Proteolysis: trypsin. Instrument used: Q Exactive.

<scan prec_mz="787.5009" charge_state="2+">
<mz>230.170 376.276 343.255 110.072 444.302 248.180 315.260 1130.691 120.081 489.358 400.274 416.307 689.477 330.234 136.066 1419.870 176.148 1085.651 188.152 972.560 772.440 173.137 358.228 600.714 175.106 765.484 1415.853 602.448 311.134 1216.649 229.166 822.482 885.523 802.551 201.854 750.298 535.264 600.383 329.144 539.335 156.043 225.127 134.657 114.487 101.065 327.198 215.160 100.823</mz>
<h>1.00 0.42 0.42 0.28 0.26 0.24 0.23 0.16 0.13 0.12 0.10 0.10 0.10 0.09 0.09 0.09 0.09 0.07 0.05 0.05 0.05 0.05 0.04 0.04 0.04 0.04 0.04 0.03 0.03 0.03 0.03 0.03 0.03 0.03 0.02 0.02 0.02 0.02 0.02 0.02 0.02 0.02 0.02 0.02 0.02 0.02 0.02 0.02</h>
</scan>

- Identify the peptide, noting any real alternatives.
  [TMT6plex]-LTPSGSISLIK[TMT6plex] - 0.99

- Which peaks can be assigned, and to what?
  cleaved tag (230.170), a(1) (315.260), int(PSGS) (329.144), b(1) (343.255), y(1) (376.276), a(2) (416.307), b(2) (444.302), y(2) (489.358), y(3) (602.448), y(4) (689.477), b(6) (772.440), y(5) (802.551), b(7) (885.523), b(8) (972.560), b(9) (1085.651), y(9) (1130.691)

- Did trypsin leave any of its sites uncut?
  Missed sites: 0.

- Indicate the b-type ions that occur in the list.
  b1, b2, b6, b7, b8 and b9.

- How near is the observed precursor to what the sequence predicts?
  Using the theoretical m/z of 787.5001, one obtains an error of +1.0 ppm.

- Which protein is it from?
  Inositol hexakisphosphate and diphosphoinositol-pentakisphosphate kinase 2 (PPIP5K2, O43314), residues 641 to 651.